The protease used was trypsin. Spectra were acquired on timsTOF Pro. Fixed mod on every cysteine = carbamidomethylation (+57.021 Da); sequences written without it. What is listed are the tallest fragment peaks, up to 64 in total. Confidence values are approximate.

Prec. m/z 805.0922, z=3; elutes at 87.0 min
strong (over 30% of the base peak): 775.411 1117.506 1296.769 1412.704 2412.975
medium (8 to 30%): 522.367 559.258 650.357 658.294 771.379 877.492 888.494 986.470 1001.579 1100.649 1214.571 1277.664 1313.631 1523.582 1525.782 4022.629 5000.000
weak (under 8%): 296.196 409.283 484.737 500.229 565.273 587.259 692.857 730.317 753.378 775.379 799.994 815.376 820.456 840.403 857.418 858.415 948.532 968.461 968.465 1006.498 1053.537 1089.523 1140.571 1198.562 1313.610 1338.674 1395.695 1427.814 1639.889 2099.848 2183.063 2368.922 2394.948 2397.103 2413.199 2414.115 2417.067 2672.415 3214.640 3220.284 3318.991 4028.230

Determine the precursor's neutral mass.
Taking the proton mass 1.00728 off the m/z and then multiplying by 3 gives 2412.255 Da.

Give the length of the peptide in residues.
21 residues in total.

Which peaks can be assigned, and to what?
mz,ion
565.27,y4
775.41,y6
888.49,y7
1001.58,y8
1100.65,y9
1296.77,y11
1427.81,y12
500.23,b4
587.26,b5
658.29,b6
771.38,b7
858.42,b8
986.47,b9
1117.51,b10
559.26,b10++
1214.57,b11
1313.63,b12
1412.70,b13
1525.78,b14
948.53,y17-H2O++
840.40,b8-H2O
968.46,b9-H2O
484.74,b9-H2O++
1089.52,a10
296.20,int PVV
409.28,int PVVL
522.37,int PVVLI

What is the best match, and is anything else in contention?
HQAYSAISQMPVVLIPIQFDR
ID confidence: firm
Close rivals: none

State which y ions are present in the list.
y4, y6, y7, y8, y9, y11 and y12.

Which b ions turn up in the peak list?
b4, b5, b6, b7, b8, b9, b10, b11, b12, b13 and b14.

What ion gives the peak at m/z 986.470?
The peak at m/z 986.470 is assigned to b9, which represents the first 9 residues (HQAYSAISQ), charge 1+.